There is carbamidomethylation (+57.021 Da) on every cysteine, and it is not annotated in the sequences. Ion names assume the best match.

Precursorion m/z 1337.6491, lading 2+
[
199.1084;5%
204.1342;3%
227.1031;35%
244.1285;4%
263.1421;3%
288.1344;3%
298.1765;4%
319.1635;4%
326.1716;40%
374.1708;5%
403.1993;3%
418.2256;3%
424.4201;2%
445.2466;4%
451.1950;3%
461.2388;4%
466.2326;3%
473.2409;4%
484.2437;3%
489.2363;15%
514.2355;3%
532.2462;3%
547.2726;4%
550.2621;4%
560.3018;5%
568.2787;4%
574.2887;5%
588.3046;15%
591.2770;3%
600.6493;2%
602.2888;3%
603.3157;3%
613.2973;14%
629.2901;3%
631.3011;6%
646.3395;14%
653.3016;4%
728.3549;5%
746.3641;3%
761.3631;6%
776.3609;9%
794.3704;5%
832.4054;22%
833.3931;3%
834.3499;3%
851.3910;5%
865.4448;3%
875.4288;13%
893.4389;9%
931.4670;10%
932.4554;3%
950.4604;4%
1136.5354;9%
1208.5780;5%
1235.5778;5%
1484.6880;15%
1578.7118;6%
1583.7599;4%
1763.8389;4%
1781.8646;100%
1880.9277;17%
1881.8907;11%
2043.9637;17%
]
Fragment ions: 204.1342 y2 +GK, 319.1635 y3 +D, 418.2256 y4 +V, 547.2726 y5 +E, 646.3395 y6 +V, 761.3631 y7 +D, 832.4054 y8 +A, 931.4670 y9 +V, 1208.5780 y11 +NY, 1484.6880 y13 +FE, 1583.7599 y14 +V, 1781.8646 y16 +PT, 1880.9277 y17 +V, 2043.9637 y18 +Y, 1136.5354 y20++ +EV, 403.1993 b4, 532.2462 b5 +E, 631.3011 b6 +V, 794.3704 b7 +Y, 893.4389 b8 +V, 1763.8389 y16-H2O, 932.4554 y17-NH3++, 288.1344 b3-H2O, 514.2355 b5-H2O, 613.2973 b6-H2O, 776.3609 b7-H2O, 875.4288 b8-H2O, 603.3157 a6, 865.4448 a8, 199.1084 PT internal, 227.1031 PE internal, 298.1765 VPT internal, 326.1716 PEV internal, 374.1708 FPE internal, 445.2466 PTVF internal, 461.2388 YVPT internal, 473.2409 FPEV internal, 489.2363 PEVY internal, 574.2887 PTVFE internal, 588.3046 PEVYV internal
Call: GTFPEVYVPTVFENYVADVEVDGK - 99%
Mods: none
Elemental formula: C124H180N26O40
Share of listed intensity explained: 83%
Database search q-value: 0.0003
Taxon: Verticillium dahliae
Neutral mass: 2673.284 Da
Order not shown by the fragments: G1-P4, P9-T10, F12-E13, N14-Y15, G23-K24

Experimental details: The sample derives from Verticillium dahliae JR2. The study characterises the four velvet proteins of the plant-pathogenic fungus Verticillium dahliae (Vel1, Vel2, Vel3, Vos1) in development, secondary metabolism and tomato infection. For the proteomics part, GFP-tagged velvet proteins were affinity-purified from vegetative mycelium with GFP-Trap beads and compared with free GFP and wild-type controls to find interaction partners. Recorded for this sample: strain: JR2; material: mycelium; medium: potato dextrose medium; time: 72 h growth; extract: GFP-Trap affinity pull-down. The protein sample was treated with trypsin for digestion. The instrument in this experiment was Q Exactive HF. Fragment m/z values are singly charged equivalents where a charge could be assigned, and as recorded otherwise.